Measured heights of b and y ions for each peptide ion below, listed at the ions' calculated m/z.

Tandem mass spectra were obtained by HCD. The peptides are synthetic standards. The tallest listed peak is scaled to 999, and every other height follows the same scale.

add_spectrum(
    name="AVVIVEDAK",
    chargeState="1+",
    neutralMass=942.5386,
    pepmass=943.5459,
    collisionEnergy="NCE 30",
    msms=[(147.113, 60, "y1"), (171.113, 210, "b2"), (218.150, 190, "y2"), (270.181, 999, "b3"), (333.177, 250, "y3"), (383.265, 729, "b4"), (462.219, 320, "y4"), (482.334, 220, "b5"), (561.288, 440, "y5"), (674.372, 210, "y6"), (726.403, 70, "b7"), (773.440, 140, "y7")]
)

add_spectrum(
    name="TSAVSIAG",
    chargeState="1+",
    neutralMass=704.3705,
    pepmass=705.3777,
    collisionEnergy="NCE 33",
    msms=[(147.076, 95, "y2"), (189.087, 174, "b2"), (260.124, 999, "b3"), (260.160, 63, "y3"), (359.193, 333, "b4"), (446.225, 238, "b5"), (559.309, 111, "b6")]
)

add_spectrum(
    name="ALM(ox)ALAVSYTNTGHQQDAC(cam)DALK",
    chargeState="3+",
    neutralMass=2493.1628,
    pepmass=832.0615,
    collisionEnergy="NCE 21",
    msms=[(185.128, 50, "b2"), (331.234, 20, "y3"), (332.164, 170, "b3"), (403.201, 260, "b4"), (516.285, 280, "b5"), (587.322, 300, "b6"), (672.304, 20, "y12(2+)"), (677.329, 20, "y6"), (686.391, 170, "b7"), (729.326, 40, "y13(2+)"), (773.423, 60, "b8"), (779.849, 110, "y14(2+)"), (792.356, 10, "y7"), (861.381, 250, "y15(2+)"), (904.897, 679, "y16(2+)"), (954.431, 689, "y17(2+)"), (989.950, 999, "y18(2+)"), (1046.492, 250, "y19(2+)"), (1048.473, 10, "y9"), (1082.010, 300, "y20(2+)"), (1155.528, 120, "y21(2+)")]
)

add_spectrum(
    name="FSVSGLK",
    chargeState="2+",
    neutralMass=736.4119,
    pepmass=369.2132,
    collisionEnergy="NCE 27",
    msms=[(147.113, 150, "y1"), (235.108, 210, "b2"), (252.163, 10, "y5(2+)"), (260.197, 90, "y2"), (317.218, 140, "y3"), (404.250, 460, "y4"), (503.319, 579, "y5"), (590.351, 999, "y6")]
)

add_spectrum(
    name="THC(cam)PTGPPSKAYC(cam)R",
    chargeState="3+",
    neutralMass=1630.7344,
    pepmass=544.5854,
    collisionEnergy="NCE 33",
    msms=[(175.119, 60, "y1"), (239.114, 999, "b2"), (327.637, 30, "b6(2+)"), (335.150, 40, "y2"), (349.176, 40, "y5(2+)"), (376.163, 50, "b7(2+)"), (399.145, 490, "b3"), (441.219, 80, "y7(2+)"), (489.745, 370, "y8(2+)"), (498.213, 130, "y3"), (518.256, 270, "y9(2+)"), (568.779, 240, "y10(2+)"), (569.250, 380, "y4"), (597.245, 20, "b5"), (617.306, 869, "y11(2+)"), (654.266, 320, "b6"), (697.321, 879, "y12(2+)"), (751.319, 10, "b7"), (784.377, 180, "y6"), (881.430, 490, "y7"), (935.404, 20, "b9"), (978.483, 150, "y8"), (1035.504, 160, "y9"), (1136.552, 80, "y10"), (1233.604, 10, "y11")]
)

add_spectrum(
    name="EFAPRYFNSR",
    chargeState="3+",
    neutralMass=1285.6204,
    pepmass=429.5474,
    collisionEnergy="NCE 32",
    msms=[(175.119, 60, "y1"), (262.151, 50, "y2"), (376.194, 100, "y3"), (421.717, 120, "y6(2+)"), (470.243, 999, "y7(2+)"), (505.762, 589, "y8(2+)"), (523.262, 60, "y4"), (579.296, 90, "y9(2+)"), (686.326, 90, "y5")]
)

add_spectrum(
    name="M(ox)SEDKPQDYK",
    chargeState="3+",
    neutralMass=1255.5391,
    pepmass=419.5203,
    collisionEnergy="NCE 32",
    msms=[(147.113, 390, "y1"), (235.075, 60, "b2"), (310.176, 999, "y2"), (325.661, 70, "y5(2+)"), (364.117, 10, "b3"), (389.708, 90, "y6(2+)"), (425.203, 140, "y3"), (447.222, 190, "y7(2+)"), (479.144, 10, "b4"), (511.743, 40, "y8(2+)"), (553.262, 70, "y4"), (555.259, 60, "y9(2+)"), (650.314, 779, "y5"), (778.409, 40, "y6"), (893.436, 60, "y7")]
)

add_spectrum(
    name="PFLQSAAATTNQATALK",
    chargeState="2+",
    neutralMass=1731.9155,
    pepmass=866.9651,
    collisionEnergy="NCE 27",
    msms=[(147.113, 80, "y1"), (245.128, 889, "b2"), (260.197, 100, "y2"), (331.234, 120, "y3"), (358.213, 539, "b3"), (432.282, 140, "y4"), (486.271, 539, "b4"), (503.319, 100, "y5"), (545.299, 30, "y11(2+)"), (573.303, 200, "b5"), (631.377, 50, "y6"), (644.340, 210, "b6"), (688.362, 40, "y14(2+)"), (715.377, 220, "b7"), (744.904, 70, "y15(2+)"), (745.420, 160, "y7"), (786.414, 180, "b8"), (846.468, 260, "y8"), (887.462, 70, "b9"), (947.516, 609, "y9"), (988.510, 30, "b10"), (1018.553, 879, "y10"), (1089.590, 969, "y11"), (1102.553, 30, "b11"), (1160.627, 529, "y12"), (1230.611, 50, "b12"), (1247.659, 999, "y13"), (1301.648, 30, "b13"), (1375.718, 460, "y14"), (1402.696, 10, "b14"), (1488.802, 270, "y15"), (1586.817, 10, "b16"), (1635.870, 10, "y16")]
)

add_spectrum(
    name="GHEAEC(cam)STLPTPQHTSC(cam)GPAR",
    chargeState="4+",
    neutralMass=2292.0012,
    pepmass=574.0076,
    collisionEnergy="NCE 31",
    msms=[(175.119, 60, "y1"), (195.088, 50, "b2"), (324.130, 40, "b3"), (342.624, 40, "b6(2+)"), (395.167, 80, "b4"), (400.230, 20, "y4"), (436.875, 110, "y12(3+)"), (443.203, 130, "y8(2+)"), (507.233, 20, "y9(2+)"), (524.210, 120, "b5"), (555.759, 999, "y10(2+)"), (560.261, 50, "y5"), (606.283, 120, "y11(2+)"), (647.293, 100, "y6"), (654.809, 539, "y12(2+)"), (684.241, 120, "b6"), (711.351, 90, "y13(2+)"), (748.341, 160, "y7"), (771.273, 30, "b7"), (872.320, 180, "b8"), (885.400, 200, "y8"), (985.404, 20, "b9"), (1013.458, 40, "y9"), (1110.511, 100, "y10")]
)

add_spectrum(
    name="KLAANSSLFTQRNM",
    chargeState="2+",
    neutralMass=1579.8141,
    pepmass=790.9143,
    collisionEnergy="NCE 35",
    msms=[(242.186, 272, "b2"), (264.101, 68, "y2"), (313.223, 272, "b3"), (384.261, 227, "b4"), (420.202, 159, "y3"), (548.261, 182, "y4"), (649.309, 454, "y5"), (796.377, 636, "y6"), (909.461, 363, "y7"), (932.520, 68, "b9"), (996.493, 568, "y8"), (1083.525, 704, "y9"), (1197.568, 750, "y10"), (1268.605, 659, "y11"), (1339.642, 999, "y12"), (1452.726, 341, "y13")]
)